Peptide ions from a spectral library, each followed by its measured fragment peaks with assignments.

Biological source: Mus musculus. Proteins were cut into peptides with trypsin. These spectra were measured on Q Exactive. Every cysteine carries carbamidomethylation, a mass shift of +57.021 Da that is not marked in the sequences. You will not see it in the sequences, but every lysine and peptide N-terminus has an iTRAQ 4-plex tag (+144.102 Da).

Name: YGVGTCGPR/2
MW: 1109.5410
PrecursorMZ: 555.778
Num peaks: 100
110.071 17
112.087 3 Imm-R-NH3
120.081 5
132.069 5
133.043 7 Imm-C(cam)
136.076 7 Imm-Y
143.103 3
143.109 3
145.108 30 cleaved tag
145.114 4
149.610 4
149.620 7
149.642 6
149.651 3
155.081 3
158.092 14 y1-NH3
163.118 11
171.113 5
175.119 41 y1
193.106 3
195.158 11
199.108 3
209.103 3
209.156 13
210.025 3
212.140 3
215.114 3
228.181 6
229.129 3
244.693 9
255.145 12 y2-NH3
258.690 8
259.152 4
268.165 2
272.172 10 y2
280.178 4 a1
289.162 4
291.214 25
301.235 11
308.173 7 b1
312.166 9 y3-NH3
318.179 4
327.183 4
329.193 4 y3
333.188 20
343.743 3
348.236 2
362.253 3
365.195 3 b2
373.260 3
378.253 4
383.725 4
387.260 3
392.262 4
415.771 5
417.307 6
436.267 10 a3
448.215 8
448.248 6
464.264 10 b3
465.209 5
471.269 3
472.197 9 y4-NH3
481.789 5
488.381 4
489.224 3 y4
495.306 8
506.780 4
516.376 6
521.287 3 b4
523.801 3
552.807 3
561.299 6
603.322 2
629.458 2
630.267 3 y6-NH3
636.360 3
647.291 17 y6
659.323 5
667.354 4
675.339 9
746.362 7 y7
782.353 3
786.359 5 y8-NH3
803.382 53 y8
819.356 4
835.371 3
839.381 3 b7
851.454 4
892.397 3
895.492 4
901.482 3
922.423 3
948.435 8
965.490 6
966.445 100
966.575 6
977.440 3
980.431 3
1036.445 7
Certainty: 99%

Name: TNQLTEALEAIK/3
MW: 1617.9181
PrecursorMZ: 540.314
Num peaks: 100
101.071 3 Imm-Q
102.055 16 Imm-E
104.053 3
110.071 12
120.081 33
132.102 3
136.076 18
145.108 8 cleaved tag
153.066 2
155.081 3
157.134 10 internal-AL-CO
159.091 3
173.092 4 internal-EA-CO
175.119 8
181.108 2
183.076 3 internal-EA-H2O
185.128 5 internal-AL
197.129 6 internal-LT-H2O
201.087 9 internal-EA
201.123 3
213.087 7 internal-TE-H2O
215.139 7 internal-LT
224.103 2
231.098 8 internal-TE
235.108 2
242.113 3
242.149 6 internal-QL
243.134 13 internal-LE
244.633 3
246.156 2 b1
253.093 5
260.137 5
268.166 3
278.664 7
283.048 3
289.209 4
291.215 100 y1
299.089 4
301.174 2
302.134 2 internal-TEA
314.170 5 internal-EAL
328.696 3
334.181 6
342.693 37
345.228 2
349.199 3
351.699 12
360.199 6 b2
370.124 6
373.221 12
377.227 8
380.118 2
393.216 4
395.204 6
403.208 16
403.297 2
404.299 60 y2
405.259 3
407.215 25
416.219 4
451.738 5
460.264 8 a3
473.334 3
475.336 72 y3
486.254 4
488.259 57 b3
550.261 3
557.307 2
572.315 3
573.348 8 a4
576.329 3
586.369 21 y4-H2O
600.343 3
601.343 45 b4
602.338 3
604.379 48 y4
657.308 3
658.364 4
665.339 4
672.333 37
684.380 34 b5-H2O
702.390 17 b5
717.461 15 y5
764.409 6
787.406 3
788.501 6 y6
803.438 4 a6
813.423 20 b6-H2O
819.402 4
827.406 7
830.432 3
831.434 55 b6
879.434 3
884.458 4 b7-H2O
885.448 3 b7-NH3
900.470 4
902.471 62 b7
917.546 3 y7
942.425 3
1015.556 4 b8
Certainty: 99%

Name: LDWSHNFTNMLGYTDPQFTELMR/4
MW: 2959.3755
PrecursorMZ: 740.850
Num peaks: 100
104.053 5 Imm-M
110.071 5 Imm-H
119.049 3
120.081 13 Imm-F
136.076 54 Imm-Y
145.109 3 cleaved tag
158.092 3 y1-NH3
175.119 19 y1
185.092 4 internal-DP-CO
193.097 15 internal-GY-CO
198.124 8 internal-PQ-CO
213.087 3 internal-DP
216.098 3 internal-TN
217.082 3 internal-TD
217.137 4
221.092 6 internal-GY
226.119 32 internal-PQ
230.081 3
231.097 5 internal-TE
231.113 5
247.107 3 internal-YT-H2O
258.193 3 b1
265.118 2 internal-YT
289.133 7 y2-NH3
304.129 6 internal-GYT-H2O
306.159 7 y2
322.139 3 internal-GYT
344.180 3 internal-TEL
345.156 3 internal-NFT-H2O
347.137 3 internal-TNM
360.155 5 internal-FTE-H2O
362.134 3
363.165 3 internal-NFT
373.187 5 internal-PQF
373.220 16 b2
378.166 3 internal-FTE
378.202 7
383.194 2 b5-H2O 2+
392.199 13 b5 2+
402.216 4 y3-NH3
419.243 15 y3
435.223 3 internal-LGYT
449.220 42 b6 2+
453.729 3 y7-H2O 2+
502.747 8 y8-NH3 2+
508.757 11
511.260 15 y8 2+
522.755 24 b7 2+
548.286 14 y4
551.262 5
555.761 5
559.301 7 b3
564.273 33 b8-H2O 2+
573.278 15 b8 2+
598.784 5
603.276 3 internal-PQFTE
607.297 5
607.791 7
608.290 10
612.783 5
616.302 14
621.295 41 b9-H2O 2+
628.321 8 b4-H2O
629.300 4
629.800 5
630.300 100 b9 2+
646.332 12 b4
649.334 39 y5
657.822 3
673.312 4
681.823 8
686.816 6 b10-H2O 2+
687.311 6 b10-NH3 2+
695.820 38 b10 2+
729.852 3
738.367 3
743.853 3 b11-NH3 2+
752.366 5 b11 2+
755.396 6 a5
765.381 5 b5-H2O
772.361 4 y19 3+
778.395 4 y6-H2O
779.379 3 y6-NH3
780.874 11 b12 2+
783.392 10 b5
796.402 71 y6
897.434 12 b6
906.449 4 y7-H2O
907.435 20 y7-NH3
924.461 23 y7
986.479 4
1003.506 4 y8-H2O
1004.493 4 y8-NH3
1021.513 68 y8
1044.503 6 b7
1127.540 3 b8-H2O
1136.539 5 y9
1237.587 3 y10
1259.595 6 b9
1390.632 3 b10
Certainty: 99%

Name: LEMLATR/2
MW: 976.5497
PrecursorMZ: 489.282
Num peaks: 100
110.071 12
112.076 27
112.087 6 Imm-R-NH3
120.081 19
136.076 24
144.106 4
145.108 48 cleaved tag
145.114 6
157.109 3 y1-H2O
158.092 20 y1-NH3
159.091 4
163.117 7
163.124 3
169.134 11
172.108 5
173.092 3
175.108 13
175.119 63 y1
197.129 10
201.123 3
202.130 6
215.114 8
230.198 12 a1
232.140 6
233.164 3
243.134 10
254.150 4
255.170 3
258.193 16 b1
259.140 10 y2-NH3
259.153 3
261.090 5
271.176 5
275.183 9
276.167 3 y2
285.168 8
291.215 20
292.130 4
299.221 5
303.178 23
312.166 3
313.223 30
327.220 49
330.177 8 y3-NH3
338.171 3
345.226 3
346.232 5
347.204 7 y3
348.237 6
354.760 3
356.164 3 internal-EML-H2O
362.757 16
368.229 7
374.175 13 internal-EML
374.215 4
376.755 25
387.236 13 b2
389.182 5
392.262 7
400.985 4
402.247 12
411.235 26
417.239 6
417.306 3
419.299 4
428.261 21
433.297 8
443.257 5 y4-NH3
451.245 3
453.258 4
458.213 5
460.219 3
460.289 9 y4
461.262 18
472.252 3
516.377 3
518.277 23 b3
521.322 15
537.327 5
549.316 25
558.299 3
575.332 5
591.329 25 y5
603.367 4 a4
625.440 3
631.361 13 b4
632.353 14
653.436 13
686.328 7
688.328 7
702.360 5 y6-H2O
702.404 3 b5
719.384 75
720.376 60 y6
752.504 4
814.457 4
815.452 5
832.468 77
833.461 100
836.500 3
Certainty: 99%

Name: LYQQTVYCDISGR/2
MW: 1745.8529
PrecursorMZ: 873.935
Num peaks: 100
101.071 4 Imm-Q
110.071 3
112.087 6 Imm-R-NH3
133.043 7 Imm-C(cam)
136.076 26 Imm-Y
145.108 77 cleaved tag
157.108 3 y1-H2O
158.092 16 y1-NH3
171.121 4
173.128 3 internal-TV-CO
175.119 40 y1
181.097 8
201.124 8 internal-TV
212.103 5 internal-QT-H2O
215.114 6 y2-NH3
228.183 3
230.113 4 internal-QT
230.198 28 a1
232.140 11 y2
240.098 6
257.124 4 internal-QQ
258.193 50 b1
263.138 3 internal-VY
276.065 14 internal-CD
277.152 3
291.215 28
292.129 11 internal-YQ
302.146 15 y3-NH3
308.172 6
315.215 8
319.172 20 y3
323.135 8
324.101 8 internal-YC
340.160 6
340.197 4
341.145 8
346.182 4
348.118 6
361.153 5
380.708 3
389.147 8 internal-CDI
393.261 5 a2
400.303 7
414.246 8 y4-H2O
415.230 7 y4-NH3
420.187 4 internal-YQQ
421.256 20 b2
422.201 4
428.299 12
432.256 100 y4
437.249 3
438.283 15
439.128 37 internal-YCD
440.214 6
442.239 4
451.244 6
452.249 7
480.257 7
497.283 16
503.223 5
521.321 15 a3
524.216 6 internal-TVYC
527.365 4
530.256 6 y5-NH3
538.195 6 internal-VYCD
547.284 12 y5
549.315 35 b3
552.210 5 internal-YCDI
566.344 9
602.293 4
639.242 4
649.378 4 a4
677.373 18 b4
690.284 6 y6-NH3
707.314 14 y6
734.396 4
760.412 18 b5-H2O
761.405 5
778.421 9 b5
853.347 5 y7-NH3
859.475 6 b6-H2O
870.377 31 y7
877.487 4 b6
969.447 25 y8
1026.462 5
1052.481 4 y9-H2O
1070.492 35 y9
1180.532 6 y10-H2O
1181.527 16 y10-NH3
1198.552 25 y10
1219.542 5
1285.686 5
1308.593 4 y11-H2O
1309.586 17 y11-NH3
1326.608 18 y11
1454.626 4
1472.639 4 y12-NH3
1489.672 29 y12
1585.717 6
1602.757 25
Certainty: 99%

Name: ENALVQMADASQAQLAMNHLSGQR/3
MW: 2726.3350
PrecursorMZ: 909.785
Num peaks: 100
101.071 12 Imm-Q
104.053 9 Imm-M
110.071 16 Imm-H
120.081 10
129.066 4
136.076 15
138.055 8
145.108 17 cleaved tag
155.081 3
159.076 5 internal-AS
169.097 6
175.119 25 y1
183.149 4
187.071 5 internal-AD
200.103 6 internal-QA
216.098 14 internal-SQ
228.134 9 internal-VQ
238.118 4
242.150 5 internal-QL
244.178 5
246.157 5 a1
251.150 5 internal-HL
258.108 5 internal-ADA
269.124 4 internal-ASQ-H2O
273.119 4 internal-SGQ
274.150 7 b1
287.135 5 internal-ASQ
291.215 19
297.155 9
311.135 4
315.129 3
316.166 5 internal-LAM
318.111 11 internal-MAD
336.196 8
345.226 4
349.189 4 y6 2+
359.175 4 internal-VQM
360.198 8 y3
365.192 4 internal-NHL
368.229 5
383.147 5 internal-MNH
388.195 14 b2
400.224 6
416.262 16
426.192 4
428.160 4
429.143 5
431.238 19 a3
446.170 6 internal-QMAD
447.230 21 y4
447.749 4
454.188 4 internal-AMNH
454.279 16
459.232 84 b3
465.746 4
486.268 5
501.294 4
514.261 3
522.283 5
529.347 13
544.322 15 a4
560.314 17 y5
567.270 7
571.315 4
572.316 100 b4
586.330 8
657.405 10
670.384 5
671.385 52 b5
680.353 9 y6-NH3
688.411 6
697.373 13 y6
726.427 4
744.436 5
794.391 7 y7-NH3
799.443 45 b6
811.416 18 y7
815.474 5
826.483 10
843.430 6
872.495 22
930.483 9 b7
939.564 4
940.564 4
942.453 20 y8
971.567 8
1001.517 5 b8
1013.493 33 y9
1070.631 4
1109.548 4 y10-NH3
1116.547 8 b9
1126.577 20 y10
1187.589 4 b10
1214.651 4
1237.610 5 y11-NH3
1254.635 12 y11
1308.651 4 y12-NH3
1325.673 13 y12
1453.730 4 y13
1674.893 4
Certainty: 99%